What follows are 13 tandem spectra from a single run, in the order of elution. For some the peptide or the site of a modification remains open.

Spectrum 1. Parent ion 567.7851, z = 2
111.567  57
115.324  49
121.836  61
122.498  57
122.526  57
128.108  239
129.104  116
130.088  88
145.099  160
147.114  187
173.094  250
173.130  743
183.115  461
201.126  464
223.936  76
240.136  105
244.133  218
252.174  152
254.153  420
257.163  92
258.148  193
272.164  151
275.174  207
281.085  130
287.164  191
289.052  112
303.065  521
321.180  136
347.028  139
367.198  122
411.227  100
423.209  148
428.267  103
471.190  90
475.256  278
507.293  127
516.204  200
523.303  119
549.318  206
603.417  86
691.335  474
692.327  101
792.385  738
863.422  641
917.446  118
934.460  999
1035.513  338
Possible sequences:
1) VTAATSEAEQK 0.99
Fragment annotation: 934.460 = y9; 173.130 = a2; 792.385 = y7; 863.422 = y8; 691.335 = y6; 201.126 = b2; 183.115 = b2-H2O; 254.153 = b3-H2O; 1035.513 = y10; 475.256 = y4; 173.094 = int(TA); 244.133 = int(TAA); 275.174 = y2; 258.148 = y2-NH3; 147.114 = y1; 145.099 = int(TA-CO); 272.164 = b3; 423.209 = y8-H2O^2; 129.104 = y1-H2O; 257.163 = y2-H2O; 130.088 = y1-NH3

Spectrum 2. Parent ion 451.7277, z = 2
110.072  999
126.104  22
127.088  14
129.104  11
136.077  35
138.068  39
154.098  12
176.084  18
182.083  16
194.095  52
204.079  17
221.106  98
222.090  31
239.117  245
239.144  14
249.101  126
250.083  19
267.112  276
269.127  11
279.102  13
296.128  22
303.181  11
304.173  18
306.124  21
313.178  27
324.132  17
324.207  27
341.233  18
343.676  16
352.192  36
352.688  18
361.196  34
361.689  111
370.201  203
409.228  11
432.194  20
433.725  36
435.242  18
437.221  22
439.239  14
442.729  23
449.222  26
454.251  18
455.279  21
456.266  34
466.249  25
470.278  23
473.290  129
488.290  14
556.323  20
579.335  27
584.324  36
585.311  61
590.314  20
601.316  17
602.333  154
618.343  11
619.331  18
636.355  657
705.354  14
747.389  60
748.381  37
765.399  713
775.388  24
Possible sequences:
1) HLADQYR 0.25
2) HYIADQR 0.10
Another sequence also explains some of the peaks.
Fragment annotation for the leading candidate: 110.072 = Imm-H; 765.399 = y6; 747.389 = y6-H2O; 136.077 = Imm-Y; 449.222 = y3-NH3; 466.249 = y3; 442.729 = prec-H2O^2; 437.221 = b4; 304.173 = b3-H2O

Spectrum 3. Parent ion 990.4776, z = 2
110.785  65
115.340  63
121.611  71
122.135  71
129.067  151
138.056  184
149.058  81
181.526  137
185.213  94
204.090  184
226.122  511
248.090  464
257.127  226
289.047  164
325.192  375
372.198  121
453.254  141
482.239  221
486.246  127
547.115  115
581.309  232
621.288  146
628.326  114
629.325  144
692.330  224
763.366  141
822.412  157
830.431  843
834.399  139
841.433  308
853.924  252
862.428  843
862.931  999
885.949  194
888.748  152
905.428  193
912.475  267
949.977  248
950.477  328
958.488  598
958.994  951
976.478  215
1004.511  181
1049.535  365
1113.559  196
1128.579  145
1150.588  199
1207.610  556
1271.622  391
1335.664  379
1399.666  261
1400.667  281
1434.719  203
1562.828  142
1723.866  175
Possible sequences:
1) GAQPQVQGTHAAAAAANNM[Oxidation]R 0.90
Fragment annotation: 862.931 = y17^2 13C; 958.994 = prec-CH4SO^2 13C; 830.431 = y17-CH4SO^2; 862.428 = y17^2; 958.488 = prec-CH4SO^2; 1207.610 = y13-CH4SO; 1271.622 = b14-NH3; 1335.664 = y14-CH4SO; 325.192 = int(PQV); 1049.535 = y11-CH4SO; 841.433 = y9-CH4SO; 1400.667 = y14 13C; 912.475 = y10-CH4SO; 1399.666 = y14; 853.924 = y17-NH3^2; 581.309 = b6; 257.127 = b3; 692.330 = b7-NH3; 482.239 = b5; 976.478 = y10; 1150.588 = y12-CH4SO; 905.428 = y9; 1004.511 = b10; 1723.866 = y17; 129.067 = b2; 621.288 = y5; 1128.579 = b12-H2O; 453.254 = int(QPQV); 763.366 = y7; 834.399 = y8; 486.246 = y4-CH4SO; 628.326 = y6-CH4SO

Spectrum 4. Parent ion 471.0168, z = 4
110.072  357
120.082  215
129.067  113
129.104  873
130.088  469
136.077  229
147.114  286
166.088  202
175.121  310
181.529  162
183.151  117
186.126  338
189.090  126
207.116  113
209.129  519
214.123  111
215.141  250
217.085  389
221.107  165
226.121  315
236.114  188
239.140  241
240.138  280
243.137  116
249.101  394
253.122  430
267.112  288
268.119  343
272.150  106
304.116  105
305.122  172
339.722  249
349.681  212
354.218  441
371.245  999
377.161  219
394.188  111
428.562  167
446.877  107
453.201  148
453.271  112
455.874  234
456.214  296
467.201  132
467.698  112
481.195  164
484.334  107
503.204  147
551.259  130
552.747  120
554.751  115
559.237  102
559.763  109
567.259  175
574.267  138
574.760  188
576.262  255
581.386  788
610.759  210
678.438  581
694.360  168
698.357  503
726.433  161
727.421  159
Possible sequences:
1) EHQQAQKPQKPPLPVR 0.90
Fragment annotation: 371.245 = y3; 581.386 = y5; 678.438 = y6; 354.218 = y3-NH3; 249.101 = b2-H2O; 110.072 = Imm-H; 186.126 = y3^2; 175.121 = y1; 267.112 = b2; 576.262 = b5-H2O; 339.722 = y6^2; 377.161 = b3-H2O; 394.188 = int(HQQ); 484.334 = y4

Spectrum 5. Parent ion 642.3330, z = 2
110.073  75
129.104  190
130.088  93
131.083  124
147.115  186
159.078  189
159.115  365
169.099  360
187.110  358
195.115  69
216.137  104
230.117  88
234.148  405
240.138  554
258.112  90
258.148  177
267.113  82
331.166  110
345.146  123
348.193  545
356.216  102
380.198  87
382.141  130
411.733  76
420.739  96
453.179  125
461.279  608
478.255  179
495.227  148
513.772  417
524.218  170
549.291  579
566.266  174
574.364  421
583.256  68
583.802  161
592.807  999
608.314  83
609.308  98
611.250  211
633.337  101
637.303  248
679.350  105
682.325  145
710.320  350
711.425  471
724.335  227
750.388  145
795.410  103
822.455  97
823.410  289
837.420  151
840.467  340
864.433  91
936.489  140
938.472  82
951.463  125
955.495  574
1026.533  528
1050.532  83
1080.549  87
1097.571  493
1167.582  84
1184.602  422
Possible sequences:
1) VSAADEHIINSK 0.99
Fragment annotation: 592.807 = y11^2; 461.279 = y4; 549.291 = y10^2; 955.495 = y8; 240.138 = b3-H2O; 348.193 = y3; 1026.533 = y9; 1097.571 = y10; 711.425 = y6; 1184.602 = y11; 574.364 = y5; 513.772 = y9^2; 234.148 = y2; 159.115 = a2; 169.099 = b2-H2O; 187.110 = b2; 710.320 = b7; 840.467 = y7; 823.410 = b8; 129.104 = y1-H2O; 159.078 = int(SA); 147.115 = y1; 478.255 = y8^2; 258.148 = b3; 583.802 = y11-H2O^2; 495.227 = int(DEHI); 682.325 = a7; 936.489 = b9; 382.141 = int(DEH); 453.179 = int(ADEH); 131.083 = int(SA-CO); 345.146 = int(SAAD); 331.166 = y3-NH3; 216.137 = y2-H2O; 795.410 = a8; 356.216 = y6^2; 633.337 = prec-H2O^2; 822.455 = y7-H2O; 420.739 = y7^2; 130.088 = y1-NH3; 258.112 = int(AAD); 230.117 = int(SAA); 1080.549 = y10-NH3; 380.198 = int(EHI); 1167.582 = y11-NH3; 1050.532 = b10; 938.472 = y8-NH3; 267.113 = int(EH); 411.733 = y7-H2O^2; 110.073 = Imm-H

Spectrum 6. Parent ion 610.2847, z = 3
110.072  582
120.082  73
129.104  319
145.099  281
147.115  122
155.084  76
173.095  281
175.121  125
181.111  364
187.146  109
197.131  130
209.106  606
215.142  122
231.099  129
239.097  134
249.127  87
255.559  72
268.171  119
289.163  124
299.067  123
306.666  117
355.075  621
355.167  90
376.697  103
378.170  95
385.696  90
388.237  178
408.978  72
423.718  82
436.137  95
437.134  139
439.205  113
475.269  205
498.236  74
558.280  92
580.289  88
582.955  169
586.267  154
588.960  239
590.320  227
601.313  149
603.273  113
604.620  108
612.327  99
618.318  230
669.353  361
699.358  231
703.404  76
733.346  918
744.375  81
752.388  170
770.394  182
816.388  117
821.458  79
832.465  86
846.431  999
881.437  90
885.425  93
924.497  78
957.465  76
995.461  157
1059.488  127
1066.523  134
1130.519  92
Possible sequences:
1) HATEFLANEM[Oxidation]GHSVNR 0.99
Fragment annotation: 209.106 = b2; 110.072 = Imm-H; 181.111 = a2; 669.353 = y6; 588.960 = prec-CH4SO^3; 699.358 = b6; 475.269 = y4; 770.394 = b7; 388.237 = y3; 752.388 = b7-H2O; 995.461 = b9-H2O; 586.267 = b5; 1059.488 = y9; 175.121 = y1; 289.163 = y2; 816.388 = y7; 306.666 = y5^2; 439.205 = b4; 604.620 = prec-NH3^3; 376.697 = b7-H2O^2; 612.327 = y5; 378.170 = int(TEF); 1130.519 = y10; 881.437 = y8-CH4SO; 385.696 = b7^2; 498.236 = b9-H2O^2; 120.082 = Imm-F

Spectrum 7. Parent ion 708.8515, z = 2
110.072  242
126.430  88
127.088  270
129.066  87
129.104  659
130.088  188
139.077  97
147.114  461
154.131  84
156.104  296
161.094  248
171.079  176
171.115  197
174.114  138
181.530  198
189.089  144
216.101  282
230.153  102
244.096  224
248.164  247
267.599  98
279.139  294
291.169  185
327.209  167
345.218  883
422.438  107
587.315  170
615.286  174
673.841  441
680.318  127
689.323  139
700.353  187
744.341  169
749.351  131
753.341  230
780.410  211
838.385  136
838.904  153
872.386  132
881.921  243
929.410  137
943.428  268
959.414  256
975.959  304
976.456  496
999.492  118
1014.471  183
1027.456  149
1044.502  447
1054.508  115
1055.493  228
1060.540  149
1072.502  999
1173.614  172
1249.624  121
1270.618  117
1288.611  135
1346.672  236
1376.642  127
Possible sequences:
1) NELEDRDSLPTK 0.98
Fragment annotation: 1072.502 = b9; 345.218 = y3; 129.104 = y1-H2O; 147.114 = y1; 1044.502 = a9; 216.101 = a2; 959.414 = b8; 248.164 = y2; 244.096 = b2; 130.088 = y1-NH3; 700.353 = prec-NH3^2; 1173.614 = y10; 587.315 = y10^2; 327.209 = y3-H2O; 1060.540 = y9; 872.386 = b7; 1270.618 = b11; 230.153 = y2-H2O

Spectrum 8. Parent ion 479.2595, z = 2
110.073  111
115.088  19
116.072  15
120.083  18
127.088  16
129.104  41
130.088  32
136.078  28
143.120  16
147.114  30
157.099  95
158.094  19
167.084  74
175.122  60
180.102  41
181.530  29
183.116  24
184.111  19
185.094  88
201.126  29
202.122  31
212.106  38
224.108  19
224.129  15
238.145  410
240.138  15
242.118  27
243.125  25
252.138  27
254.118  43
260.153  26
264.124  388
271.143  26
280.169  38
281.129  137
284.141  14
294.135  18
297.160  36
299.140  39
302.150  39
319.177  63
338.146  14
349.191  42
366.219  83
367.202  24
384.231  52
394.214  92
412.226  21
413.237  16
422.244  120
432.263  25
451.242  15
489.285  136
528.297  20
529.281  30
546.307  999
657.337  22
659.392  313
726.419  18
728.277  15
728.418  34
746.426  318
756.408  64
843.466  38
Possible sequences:
1) GGPSLGGIGSR 0.99
Fragment annotation: 546.307 = y6; 746.426 = y8; 659.392 = y7; 281.129 = b4-H2O; 489.285 = y5; 422.244 = y9^2; 157.099 = int(PS-CO); 394.214 = b5-H2O; 185.094 = int(PS); 167.084 = int(PS-H2O); 319.177 = y3; 175.122 = y1; 384.231 = a5; 302.150 = y3-NH3; 299.140 = b4; 212.106 = b3; 728.418 = y8-H2O; 529.281 = y6-NH3; 201.126 = int(SL); 242.118 = int(GPS); 271.143 = a4; 432.263 = y4; 183.116 = int(SL-H2O); 412.226 = b5; 528.297 = y6-H2O; 224.108 = int(GPS-H2O); 158.094 = y1-NH3; 184.111 = a3; 413.237 = y9-H2O^2; 451.242 = b6-H2O

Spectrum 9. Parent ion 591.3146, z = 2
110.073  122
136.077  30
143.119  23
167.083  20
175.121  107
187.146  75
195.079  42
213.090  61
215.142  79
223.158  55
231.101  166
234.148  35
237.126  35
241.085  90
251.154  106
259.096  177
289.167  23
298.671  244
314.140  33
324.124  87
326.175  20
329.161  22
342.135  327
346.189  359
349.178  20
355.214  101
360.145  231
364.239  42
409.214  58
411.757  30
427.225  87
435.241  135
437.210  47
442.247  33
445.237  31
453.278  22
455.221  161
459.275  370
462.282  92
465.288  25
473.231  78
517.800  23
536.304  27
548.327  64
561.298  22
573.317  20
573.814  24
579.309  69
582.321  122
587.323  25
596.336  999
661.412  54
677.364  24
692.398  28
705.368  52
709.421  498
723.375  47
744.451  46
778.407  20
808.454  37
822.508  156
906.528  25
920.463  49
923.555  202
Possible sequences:
1) EETLIHIGNR 0.99
Fragment annotation: 596.336 = y5; 709.421 = y6; 459.275 = y4; 346.189 = y3; 342.135 = b3-H2O; 298.671 = y5^2; 360.145 = b3; 923.555 = y8; 259.096 = b2; 231.101 = a2; 455.221 = b4-H2O; 822.508 = y7; 582.321 = prec-H2O^2; 110.073 = Imm-H; 175.121 = y1; 251.154 = int(IH); 355.214 = y6^2; 462.282 = y8^2; 241.085 = b2-H2O; 215.142 = int(TL); 473.231 = b4; 187.146 = int(TL-CO); 579.309 = y5-NH3; 223.158 = int(IH-CO); 705.368 = b6-H2O; 723.375 = b6; 364.239 = int(LIH); 442.247 = y4-NH3; 445.237 = a4; 411.757 = y7^2; 692.398 = y6-NH3; 906.528 = y8-NH3; 465.288 = int(TLIH); 289.167 = y2; 517.800 = y9-H2O^2; 329.161 = y3-NH3; 453.278 = y8-H2O^2

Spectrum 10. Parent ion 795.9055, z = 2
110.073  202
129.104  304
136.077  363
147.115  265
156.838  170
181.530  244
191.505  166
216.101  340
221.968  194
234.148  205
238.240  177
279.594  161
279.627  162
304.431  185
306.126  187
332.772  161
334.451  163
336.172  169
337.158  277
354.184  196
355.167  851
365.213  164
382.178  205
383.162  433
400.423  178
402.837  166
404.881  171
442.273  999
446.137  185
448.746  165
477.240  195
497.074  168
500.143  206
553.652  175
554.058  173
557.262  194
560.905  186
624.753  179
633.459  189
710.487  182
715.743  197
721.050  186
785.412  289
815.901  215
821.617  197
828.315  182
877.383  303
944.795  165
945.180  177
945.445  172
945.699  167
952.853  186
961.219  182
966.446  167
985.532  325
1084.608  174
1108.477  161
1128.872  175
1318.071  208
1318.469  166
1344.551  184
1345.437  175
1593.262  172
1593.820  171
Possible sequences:
1) TNAGYVTVVDEPPTK 0.90
Fragment annotation: 442.273 = y4; 136.077 = Imm-Y; 216.101 = b2; 985.532 = y9; 129.104 = y1-H2O; 785.412 = y7; 147.115 = y1; 1084.608 = y10

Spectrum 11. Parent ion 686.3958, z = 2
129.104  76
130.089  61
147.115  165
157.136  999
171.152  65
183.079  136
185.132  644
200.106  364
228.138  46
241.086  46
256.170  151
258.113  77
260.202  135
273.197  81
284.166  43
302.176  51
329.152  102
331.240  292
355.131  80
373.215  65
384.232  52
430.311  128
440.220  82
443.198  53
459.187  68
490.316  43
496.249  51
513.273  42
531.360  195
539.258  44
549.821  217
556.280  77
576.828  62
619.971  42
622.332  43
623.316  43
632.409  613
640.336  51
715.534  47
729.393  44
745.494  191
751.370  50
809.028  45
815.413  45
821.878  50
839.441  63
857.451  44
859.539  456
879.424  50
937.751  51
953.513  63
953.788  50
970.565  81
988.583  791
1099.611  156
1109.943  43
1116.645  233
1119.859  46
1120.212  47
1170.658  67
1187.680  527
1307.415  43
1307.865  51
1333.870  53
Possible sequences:
1) AIAQENITTVALK 0.99
Fragment annotation: 157.136 = a2; 988.583 = y9; 185.132 = b2; 632.409 = y6; 1187.680 = y11; 859.539 = y8; 200.106 = int(AQ); 331.240 = y3; 1116.645 = y10; 549.821 = y10-H2O^2; 531.360 = y5; 745.494 = y7; 147.115 = y1; 1099.611 = y10-NH3; 256.170 = b3; 260.202 = y2; 430.311 = y4; 329.152 = int(AQE); 970.565 = y9-H2O; 258.113 = int(QE); 129.104 = y1-H2O; 1170.658 = y11-NH3; 373.215 = int(TTVA); 130.089 = y1-NH3; 443.198 = int(AQEN); 384.232 = b4; 496.249 = b5-NH3; 302.176 = int(TTV); 228.138 = int(NI); 284.166 = int(TTV-H2O); 513.273 = b5

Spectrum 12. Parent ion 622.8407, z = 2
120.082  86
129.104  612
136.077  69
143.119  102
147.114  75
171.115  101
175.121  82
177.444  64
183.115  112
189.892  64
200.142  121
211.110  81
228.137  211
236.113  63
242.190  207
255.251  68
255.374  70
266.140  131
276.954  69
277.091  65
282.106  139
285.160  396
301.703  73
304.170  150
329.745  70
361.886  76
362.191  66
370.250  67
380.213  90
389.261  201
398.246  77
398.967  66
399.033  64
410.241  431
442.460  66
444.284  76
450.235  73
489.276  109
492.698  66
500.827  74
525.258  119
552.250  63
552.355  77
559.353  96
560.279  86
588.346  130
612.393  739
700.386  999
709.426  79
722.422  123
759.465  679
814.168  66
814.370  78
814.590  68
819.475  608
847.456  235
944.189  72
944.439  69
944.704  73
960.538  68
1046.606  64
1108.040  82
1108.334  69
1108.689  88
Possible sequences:
1) AVNLFPAGTAQR 0.90
Fragment annotation: 700.386 = y7; 285.160 = b3; 847.456 = y8; 143.119 = a2; 171.115 = b2; 120.082 = Imm-F; 175.121 = y1; 398.246 = b4; 960.538 = y9; 370.250 = a4

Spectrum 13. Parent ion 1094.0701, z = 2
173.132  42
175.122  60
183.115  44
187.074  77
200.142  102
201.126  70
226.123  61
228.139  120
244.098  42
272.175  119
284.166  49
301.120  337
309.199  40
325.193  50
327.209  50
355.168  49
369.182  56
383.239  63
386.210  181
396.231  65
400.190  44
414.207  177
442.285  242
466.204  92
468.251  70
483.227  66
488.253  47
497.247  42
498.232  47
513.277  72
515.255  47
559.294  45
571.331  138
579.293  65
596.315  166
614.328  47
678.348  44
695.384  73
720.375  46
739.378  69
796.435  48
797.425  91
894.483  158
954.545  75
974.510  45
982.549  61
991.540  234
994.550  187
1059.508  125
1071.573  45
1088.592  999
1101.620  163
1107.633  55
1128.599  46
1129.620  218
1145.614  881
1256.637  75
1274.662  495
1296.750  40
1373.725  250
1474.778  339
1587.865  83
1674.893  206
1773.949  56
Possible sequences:
1) GENIVSLTVEGPPPPEEGLPR 0.99
Fragment annotation: 1088.592 = y10; 1145.614 = y11; 1274.662 = y12; 1474.778 = y14; 301.120 = b3; 1373.725 = y13; 442.285 = y4; 991.540 = y9; 1674.893 = y16; 386.210 = a4; 414.207 = b4; 894.483 = y8; 571.331 = y5; 228.139 = int(NI); 272.175 = y2; 200.142 = int(NI-CO); 797.425 = y7; 1587.865 = y15; 187.074 = b2; 1256.637 = y12-H2O; 695.384 = b7-H2O; 513.277 = b5; 201.126 = int(SL); 175.122 = y1; 1773.949 = y17; 327.209 = int(NIV); 796.435 = b8-H2O; 1128.599 = y11-NH3; 974.510 = y9-NH3; 1071.573 = y10-NH3; 183.115 = int(SL-H2O); 244.098 = int(EN); 173.132 = int(SL-CO)

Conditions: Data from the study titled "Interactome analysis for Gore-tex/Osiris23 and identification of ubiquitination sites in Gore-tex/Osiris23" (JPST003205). Source organism: Drosophila melanogaster. The study asks how the ER protein Gore-tex/Osiris23 (Gox) drives nanopore formation in Drosophila olfactory hair cuticle through ER-phagy and endocytosis. Affinity purification mass spectrometry of tagged Gox expressed in S2 cells was used to find interacting proteins, and a PTM analysis mapped Gox ubiquitination sites. The proteins were cleaved with trypsin.